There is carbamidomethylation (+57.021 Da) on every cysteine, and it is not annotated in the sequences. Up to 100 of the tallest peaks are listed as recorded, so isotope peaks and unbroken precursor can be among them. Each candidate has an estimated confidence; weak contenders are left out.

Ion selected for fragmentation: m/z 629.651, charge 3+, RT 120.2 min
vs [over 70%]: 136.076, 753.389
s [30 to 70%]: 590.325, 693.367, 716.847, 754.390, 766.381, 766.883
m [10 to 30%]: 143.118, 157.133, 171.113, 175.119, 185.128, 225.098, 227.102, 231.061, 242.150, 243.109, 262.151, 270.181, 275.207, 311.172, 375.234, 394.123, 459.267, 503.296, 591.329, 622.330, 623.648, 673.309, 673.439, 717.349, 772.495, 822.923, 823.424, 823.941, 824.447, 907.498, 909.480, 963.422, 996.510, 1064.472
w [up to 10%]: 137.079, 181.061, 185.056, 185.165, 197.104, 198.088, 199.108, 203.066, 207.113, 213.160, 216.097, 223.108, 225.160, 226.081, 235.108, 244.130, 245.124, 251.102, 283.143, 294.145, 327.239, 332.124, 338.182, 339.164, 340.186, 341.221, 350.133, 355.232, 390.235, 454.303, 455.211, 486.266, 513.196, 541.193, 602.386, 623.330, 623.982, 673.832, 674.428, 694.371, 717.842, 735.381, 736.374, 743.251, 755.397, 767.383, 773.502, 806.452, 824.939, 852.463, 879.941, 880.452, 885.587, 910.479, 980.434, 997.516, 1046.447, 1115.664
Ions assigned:
| m/z | ion |
|---|---|
| 175.119 | y1 +R |
| 459.267 | y4 +NVA |
| 622.330 | y5 +Y |
| 693.367 | y6 +A |
| 806.452 | y7 +I |
| 907.498 | y8 +T |
| 716.847 | y13²⁺ |
| 766.381 | y14²⁺ +V |
| 822.923 | y15²⁺ +I |
| 879.941 | y16²⁺ +N |
| 243.109 | b2 +QN |
| 225.098 | b2-H2O |
| 226.081 | b2-NH3 |
| 338.182 | b3-H2O |
| 339.164 | b3-NH3 |
| 963.422 | b9-NH3 |
| 1064.472 | b10-NH3 |
| 623.648 | p-H2O³⁺ |
| 244.130 | internal-VSG |
| 136.076 | imm(Y) |
| 137.079 | imm(Y) isotope |
| 623.330 | y5 isotope |
| 623.982 | p-H2O³⁺ isotope |
| 694.371 | y6 isotope |
| 717.349 | y13²⁺ isotope |
| 766.883 | y14²⁺ isotope |
| 767.383 | y14²⁺ 2nd isotope |
| 823.424 | y15²⁺ isotope |
Likeliest peptide: QNIVSGMLDTIAYNVAR, carrying a sodium ion in place of a proton (+21.982 Da) at an undetermined site
Chance of being right: 90%
From protein: Phenylalanine--tRNA ligase beta subunit (pheT, Q8CWX2) | Position in protein: 552-568 | Neutral mass: 1885.931 Da

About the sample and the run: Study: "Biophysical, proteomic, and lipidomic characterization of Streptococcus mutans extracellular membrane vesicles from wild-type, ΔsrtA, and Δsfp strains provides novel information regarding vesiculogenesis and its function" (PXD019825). Sample species: Streptococcus mutans serotype C. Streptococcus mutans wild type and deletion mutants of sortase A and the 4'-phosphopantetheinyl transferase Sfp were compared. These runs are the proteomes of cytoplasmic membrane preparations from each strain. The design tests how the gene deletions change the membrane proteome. Sample conditions: material: cytoplasmic membrane; medium: Terleckyj defined medium; genotype: srtA deletion. Proteolysis was carried out with trypsin. Measured on Q Exactive HF.